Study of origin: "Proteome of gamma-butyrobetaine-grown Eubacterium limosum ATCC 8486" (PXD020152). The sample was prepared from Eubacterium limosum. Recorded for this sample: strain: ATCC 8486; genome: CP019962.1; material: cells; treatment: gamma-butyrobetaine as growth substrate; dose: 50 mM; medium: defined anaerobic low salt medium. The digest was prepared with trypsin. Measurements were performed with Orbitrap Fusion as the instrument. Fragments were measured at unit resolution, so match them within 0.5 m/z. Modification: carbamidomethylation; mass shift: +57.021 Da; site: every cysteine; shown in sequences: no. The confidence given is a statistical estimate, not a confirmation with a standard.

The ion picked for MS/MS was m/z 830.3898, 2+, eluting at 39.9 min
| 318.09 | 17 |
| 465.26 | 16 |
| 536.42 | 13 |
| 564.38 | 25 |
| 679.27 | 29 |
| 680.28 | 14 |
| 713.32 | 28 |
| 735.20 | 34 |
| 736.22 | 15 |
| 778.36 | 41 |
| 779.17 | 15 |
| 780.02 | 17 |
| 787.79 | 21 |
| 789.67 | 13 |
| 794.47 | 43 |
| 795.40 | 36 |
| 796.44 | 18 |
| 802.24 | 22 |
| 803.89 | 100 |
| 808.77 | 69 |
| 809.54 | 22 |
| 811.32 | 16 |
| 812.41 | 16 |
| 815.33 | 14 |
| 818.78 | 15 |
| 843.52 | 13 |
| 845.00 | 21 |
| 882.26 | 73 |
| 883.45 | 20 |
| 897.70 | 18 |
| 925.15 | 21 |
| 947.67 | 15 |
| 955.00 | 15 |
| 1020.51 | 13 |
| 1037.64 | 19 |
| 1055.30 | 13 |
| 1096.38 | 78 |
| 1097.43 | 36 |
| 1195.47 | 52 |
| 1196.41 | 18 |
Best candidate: VFAFVN[Deamidated]VFGDWDDK
Est. probability: 99%
Mods: deamidation on N6
Formula: C80H106N16O23
Calculated monoisotopic mass: 1658.7617 Da
Matched intensity: 41%
Backbone bonds with an ion: 6 of 13
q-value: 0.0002
Neutral mass: 1658.765 Da
Residues whose order the peaks leave open: V1-A3, G9-K14
Explained peaks: 318.09: b3, 465.26: b4, 564.38: b5, 679.27: b6, 680.28: b6 13C, 735.20: y6, 736.22: y6 13C, 778.36: b7, 779.17: b7 13C, 882.26: y7, 883.45: y7 13C, 1096.38: y9, 1195.47: y10, 1196.41: y10 13C